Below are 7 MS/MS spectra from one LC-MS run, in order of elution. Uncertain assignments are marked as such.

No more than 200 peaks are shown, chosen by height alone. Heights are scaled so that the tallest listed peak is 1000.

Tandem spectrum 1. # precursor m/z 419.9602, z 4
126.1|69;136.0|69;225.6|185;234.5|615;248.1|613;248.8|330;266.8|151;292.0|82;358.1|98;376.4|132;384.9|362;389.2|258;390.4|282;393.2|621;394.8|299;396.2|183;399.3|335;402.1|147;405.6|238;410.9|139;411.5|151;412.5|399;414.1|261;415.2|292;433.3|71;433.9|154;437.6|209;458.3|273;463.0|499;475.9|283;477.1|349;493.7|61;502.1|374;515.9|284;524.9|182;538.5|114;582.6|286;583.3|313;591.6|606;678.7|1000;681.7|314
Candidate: no peptide assigned

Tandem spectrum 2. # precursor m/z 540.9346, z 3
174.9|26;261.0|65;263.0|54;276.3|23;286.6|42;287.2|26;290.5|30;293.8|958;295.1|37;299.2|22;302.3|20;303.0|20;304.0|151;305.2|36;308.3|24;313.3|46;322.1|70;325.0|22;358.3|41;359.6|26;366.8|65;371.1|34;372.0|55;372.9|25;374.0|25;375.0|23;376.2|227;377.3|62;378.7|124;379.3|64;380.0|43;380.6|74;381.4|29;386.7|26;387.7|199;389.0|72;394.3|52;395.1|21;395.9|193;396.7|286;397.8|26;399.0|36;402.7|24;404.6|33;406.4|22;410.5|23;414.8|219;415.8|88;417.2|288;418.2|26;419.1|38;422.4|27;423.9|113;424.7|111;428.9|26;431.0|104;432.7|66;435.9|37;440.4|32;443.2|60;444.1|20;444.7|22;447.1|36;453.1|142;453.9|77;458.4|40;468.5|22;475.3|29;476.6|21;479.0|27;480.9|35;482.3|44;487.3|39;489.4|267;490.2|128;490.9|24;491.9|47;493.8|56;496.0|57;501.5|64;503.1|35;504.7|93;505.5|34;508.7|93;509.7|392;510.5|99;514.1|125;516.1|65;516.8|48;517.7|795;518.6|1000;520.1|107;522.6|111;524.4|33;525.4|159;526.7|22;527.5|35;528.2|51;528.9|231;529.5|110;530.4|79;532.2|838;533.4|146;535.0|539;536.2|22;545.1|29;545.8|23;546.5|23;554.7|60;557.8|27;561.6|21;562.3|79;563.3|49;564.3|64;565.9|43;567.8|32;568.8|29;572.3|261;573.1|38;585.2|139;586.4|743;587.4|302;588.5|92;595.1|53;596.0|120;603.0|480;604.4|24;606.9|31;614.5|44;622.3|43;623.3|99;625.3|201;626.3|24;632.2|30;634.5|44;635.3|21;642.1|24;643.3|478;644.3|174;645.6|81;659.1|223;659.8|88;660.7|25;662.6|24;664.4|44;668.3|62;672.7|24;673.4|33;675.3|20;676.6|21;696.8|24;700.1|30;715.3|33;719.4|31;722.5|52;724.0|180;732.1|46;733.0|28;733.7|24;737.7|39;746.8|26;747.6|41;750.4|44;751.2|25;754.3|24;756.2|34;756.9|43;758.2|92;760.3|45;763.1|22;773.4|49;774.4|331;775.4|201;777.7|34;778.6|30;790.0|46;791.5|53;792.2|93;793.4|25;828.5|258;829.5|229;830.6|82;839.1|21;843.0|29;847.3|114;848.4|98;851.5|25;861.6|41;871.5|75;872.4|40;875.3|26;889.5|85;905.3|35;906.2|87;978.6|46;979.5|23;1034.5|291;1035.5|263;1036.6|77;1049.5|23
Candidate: unknown

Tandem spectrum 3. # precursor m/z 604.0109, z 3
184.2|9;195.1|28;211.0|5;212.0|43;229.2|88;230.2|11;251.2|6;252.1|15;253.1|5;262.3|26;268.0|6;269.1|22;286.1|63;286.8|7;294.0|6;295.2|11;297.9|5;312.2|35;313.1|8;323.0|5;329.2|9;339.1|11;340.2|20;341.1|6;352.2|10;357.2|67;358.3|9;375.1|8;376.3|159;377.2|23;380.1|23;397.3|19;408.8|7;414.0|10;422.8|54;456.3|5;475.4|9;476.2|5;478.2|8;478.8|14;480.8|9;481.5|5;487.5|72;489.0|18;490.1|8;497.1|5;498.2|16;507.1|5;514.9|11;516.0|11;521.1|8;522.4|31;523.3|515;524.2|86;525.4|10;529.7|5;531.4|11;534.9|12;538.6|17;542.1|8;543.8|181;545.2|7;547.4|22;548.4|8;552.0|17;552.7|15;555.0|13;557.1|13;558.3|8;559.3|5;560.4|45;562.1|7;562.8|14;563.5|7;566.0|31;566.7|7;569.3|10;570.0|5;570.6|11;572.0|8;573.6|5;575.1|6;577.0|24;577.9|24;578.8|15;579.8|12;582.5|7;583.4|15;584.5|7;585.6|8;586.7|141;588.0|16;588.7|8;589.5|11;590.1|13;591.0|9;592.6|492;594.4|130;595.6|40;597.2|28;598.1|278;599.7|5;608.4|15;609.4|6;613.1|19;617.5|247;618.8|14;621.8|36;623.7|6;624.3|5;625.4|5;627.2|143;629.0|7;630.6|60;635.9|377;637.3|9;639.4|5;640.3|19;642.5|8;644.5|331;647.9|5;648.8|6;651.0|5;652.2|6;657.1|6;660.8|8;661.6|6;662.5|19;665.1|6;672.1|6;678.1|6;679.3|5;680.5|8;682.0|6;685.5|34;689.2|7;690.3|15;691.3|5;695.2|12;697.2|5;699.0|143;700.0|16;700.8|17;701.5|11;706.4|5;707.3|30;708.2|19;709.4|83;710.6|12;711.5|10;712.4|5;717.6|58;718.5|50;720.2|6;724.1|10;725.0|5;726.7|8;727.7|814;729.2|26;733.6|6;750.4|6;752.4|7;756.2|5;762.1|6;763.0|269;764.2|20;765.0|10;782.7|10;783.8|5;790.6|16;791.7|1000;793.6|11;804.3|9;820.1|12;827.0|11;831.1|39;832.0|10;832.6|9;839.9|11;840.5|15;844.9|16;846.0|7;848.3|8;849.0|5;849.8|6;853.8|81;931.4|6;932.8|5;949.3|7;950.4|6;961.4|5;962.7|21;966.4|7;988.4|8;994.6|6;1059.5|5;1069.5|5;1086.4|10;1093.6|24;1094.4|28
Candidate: no peptide assigned

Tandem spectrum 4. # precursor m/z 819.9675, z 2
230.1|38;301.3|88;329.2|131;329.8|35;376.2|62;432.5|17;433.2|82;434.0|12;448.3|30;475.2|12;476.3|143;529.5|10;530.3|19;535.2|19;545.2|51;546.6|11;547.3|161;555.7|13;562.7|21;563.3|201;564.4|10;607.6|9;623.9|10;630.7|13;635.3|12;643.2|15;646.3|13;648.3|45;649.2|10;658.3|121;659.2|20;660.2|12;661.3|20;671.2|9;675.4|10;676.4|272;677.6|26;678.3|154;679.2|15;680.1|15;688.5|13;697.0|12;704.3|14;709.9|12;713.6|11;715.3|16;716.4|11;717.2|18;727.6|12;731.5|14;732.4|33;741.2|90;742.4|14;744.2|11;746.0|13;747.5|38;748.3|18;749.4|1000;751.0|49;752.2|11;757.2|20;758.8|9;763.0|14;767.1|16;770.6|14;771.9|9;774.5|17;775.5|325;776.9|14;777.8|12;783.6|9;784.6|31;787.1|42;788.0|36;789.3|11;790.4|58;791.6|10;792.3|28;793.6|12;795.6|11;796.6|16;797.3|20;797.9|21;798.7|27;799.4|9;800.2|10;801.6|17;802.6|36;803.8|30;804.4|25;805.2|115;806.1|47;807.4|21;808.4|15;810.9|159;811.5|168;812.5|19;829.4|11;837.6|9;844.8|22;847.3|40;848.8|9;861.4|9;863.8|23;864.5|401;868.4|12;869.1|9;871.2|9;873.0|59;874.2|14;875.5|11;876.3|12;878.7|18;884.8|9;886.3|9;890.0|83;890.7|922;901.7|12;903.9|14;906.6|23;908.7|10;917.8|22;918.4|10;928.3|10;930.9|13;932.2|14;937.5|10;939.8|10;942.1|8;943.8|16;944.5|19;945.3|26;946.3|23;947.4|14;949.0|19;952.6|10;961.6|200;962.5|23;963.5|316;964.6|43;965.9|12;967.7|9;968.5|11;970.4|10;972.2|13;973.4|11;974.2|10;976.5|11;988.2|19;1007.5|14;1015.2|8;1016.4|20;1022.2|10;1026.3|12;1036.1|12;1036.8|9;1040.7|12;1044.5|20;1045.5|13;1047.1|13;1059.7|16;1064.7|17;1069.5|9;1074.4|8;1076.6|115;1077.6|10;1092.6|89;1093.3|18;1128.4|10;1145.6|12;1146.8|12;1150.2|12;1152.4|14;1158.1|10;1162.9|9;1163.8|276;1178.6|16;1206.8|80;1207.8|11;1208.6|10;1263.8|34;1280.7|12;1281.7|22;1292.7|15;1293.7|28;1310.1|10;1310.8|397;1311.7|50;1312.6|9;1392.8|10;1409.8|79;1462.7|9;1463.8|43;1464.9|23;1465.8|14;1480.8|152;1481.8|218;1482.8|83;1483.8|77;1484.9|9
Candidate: none found

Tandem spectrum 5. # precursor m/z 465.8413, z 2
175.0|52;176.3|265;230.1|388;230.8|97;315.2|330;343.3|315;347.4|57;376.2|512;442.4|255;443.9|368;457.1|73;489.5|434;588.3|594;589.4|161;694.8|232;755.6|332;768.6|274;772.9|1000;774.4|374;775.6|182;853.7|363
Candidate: none found

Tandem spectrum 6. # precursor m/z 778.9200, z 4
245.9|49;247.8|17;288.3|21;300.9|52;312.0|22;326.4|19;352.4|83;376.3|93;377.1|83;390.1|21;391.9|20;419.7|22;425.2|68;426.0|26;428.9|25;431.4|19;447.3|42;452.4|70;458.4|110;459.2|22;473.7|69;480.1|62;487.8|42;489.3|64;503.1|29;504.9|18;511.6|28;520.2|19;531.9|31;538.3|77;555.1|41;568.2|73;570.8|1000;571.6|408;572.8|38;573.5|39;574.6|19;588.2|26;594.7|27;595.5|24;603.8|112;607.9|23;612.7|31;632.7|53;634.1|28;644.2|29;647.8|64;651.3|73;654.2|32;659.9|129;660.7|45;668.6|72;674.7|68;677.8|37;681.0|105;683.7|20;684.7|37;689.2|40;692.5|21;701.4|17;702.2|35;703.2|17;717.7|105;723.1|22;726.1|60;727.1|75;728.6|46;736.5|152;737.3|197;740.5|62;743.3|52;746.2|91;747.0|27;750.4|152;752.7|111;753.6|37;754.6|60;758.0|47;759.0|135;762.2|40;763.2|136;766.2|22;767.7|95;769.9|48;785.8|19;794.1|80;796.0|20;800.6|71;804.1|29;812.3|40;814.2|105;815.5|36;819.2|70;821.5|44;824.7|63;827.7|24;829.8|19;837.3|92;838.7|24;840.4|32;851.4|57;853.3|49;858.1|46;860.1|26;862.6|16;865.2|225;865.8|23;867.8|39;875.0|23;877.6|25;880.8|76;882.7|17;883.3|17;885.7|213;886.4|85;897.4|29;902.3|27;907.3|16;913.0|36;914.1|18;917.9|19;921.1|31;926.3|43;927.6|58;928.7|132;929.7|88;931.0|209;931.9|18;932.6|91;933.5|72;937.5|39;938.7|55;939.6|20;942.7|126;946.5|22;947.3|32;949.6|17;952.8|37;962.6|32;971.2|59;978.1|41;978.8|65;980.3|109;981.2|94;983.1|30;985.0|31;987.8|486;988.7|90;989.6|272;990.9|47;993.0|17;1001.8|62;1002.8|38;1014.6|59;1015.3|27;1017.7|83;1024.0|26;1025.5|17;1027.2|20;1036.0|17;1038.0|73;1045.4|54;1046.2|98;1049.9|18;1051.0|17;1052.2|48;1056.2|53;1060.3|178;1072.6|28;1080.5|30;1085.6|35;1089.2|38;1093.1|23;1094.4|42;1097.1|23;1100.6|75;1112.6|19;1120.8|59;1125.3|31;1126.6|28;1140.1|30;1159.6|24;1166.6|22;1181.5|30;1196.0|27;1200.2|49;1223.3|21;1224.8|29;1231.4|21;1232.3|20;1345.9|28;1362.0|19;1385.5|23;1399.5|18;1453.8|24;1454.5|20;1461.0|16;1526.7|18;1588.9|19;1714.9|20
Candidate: no confident match

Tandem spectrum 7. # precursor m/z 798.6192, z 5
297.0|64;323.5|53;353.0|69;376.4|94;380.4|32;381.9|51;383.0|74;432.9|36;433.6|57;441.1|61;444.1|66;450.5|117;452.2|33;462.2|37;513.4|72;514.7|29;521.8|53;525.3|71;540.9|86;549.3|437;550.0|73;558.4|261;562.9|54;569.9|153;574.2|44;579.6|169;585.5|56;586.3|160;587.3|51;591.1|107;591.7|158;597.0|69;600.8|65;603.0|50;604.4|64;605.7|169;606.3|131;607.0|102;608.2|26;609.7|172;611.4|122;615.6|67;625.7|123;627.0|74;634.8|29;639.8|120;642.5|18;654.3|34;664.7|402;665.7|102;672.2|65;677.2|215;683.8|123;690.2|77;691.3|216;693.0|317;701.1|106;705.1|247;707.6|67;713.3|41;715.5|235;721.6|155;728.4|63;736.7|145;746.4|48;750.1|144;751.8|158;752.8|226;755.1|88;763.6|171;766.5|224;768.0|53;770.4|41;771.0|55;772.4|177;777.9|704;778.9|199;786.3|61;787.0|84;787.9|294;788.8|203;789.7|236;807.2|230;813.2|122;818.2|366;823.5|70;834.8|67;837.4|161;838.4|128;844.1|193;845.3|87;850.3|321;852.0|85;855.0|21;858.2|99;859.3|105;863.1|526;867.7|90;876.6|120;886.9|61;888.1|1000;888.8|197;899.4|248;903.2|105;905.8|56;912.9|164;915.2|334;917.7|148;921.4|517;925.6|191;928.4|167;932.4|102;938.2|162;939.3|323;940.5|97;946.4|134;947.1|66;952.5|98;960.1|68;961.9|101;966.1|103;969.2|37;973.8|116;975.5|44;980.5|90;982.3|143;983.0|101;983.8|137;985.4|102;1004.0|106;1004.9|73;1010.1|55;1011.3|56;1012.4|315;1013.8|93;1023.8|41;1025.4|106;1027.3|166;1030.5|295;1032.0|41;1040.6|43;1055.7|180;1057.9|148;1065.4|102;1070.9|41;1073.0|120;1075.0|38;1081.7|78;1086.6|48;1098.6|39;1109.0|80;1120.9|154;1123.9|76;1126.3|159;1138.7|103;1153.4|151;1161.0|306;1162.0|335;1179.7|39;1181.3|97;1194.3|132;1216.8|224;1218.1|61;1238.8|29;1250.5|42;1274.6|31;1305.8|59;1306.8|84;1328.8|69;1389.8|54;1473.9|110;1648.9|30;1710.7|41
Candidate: no peptide assigned

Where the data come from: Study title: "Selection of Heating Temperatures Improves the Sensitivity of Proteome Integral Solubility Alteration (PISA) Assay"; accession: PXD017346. The analysed material came from Homo sapiens. Recorded for this sample: material: cell line lysate. The peptides result from digestion with trypsin. The instrument was Orbitrap Fusion, and the fragmentation method was CID. Low-resolution MS/MS; allow 0.5 m/z on fragment masses.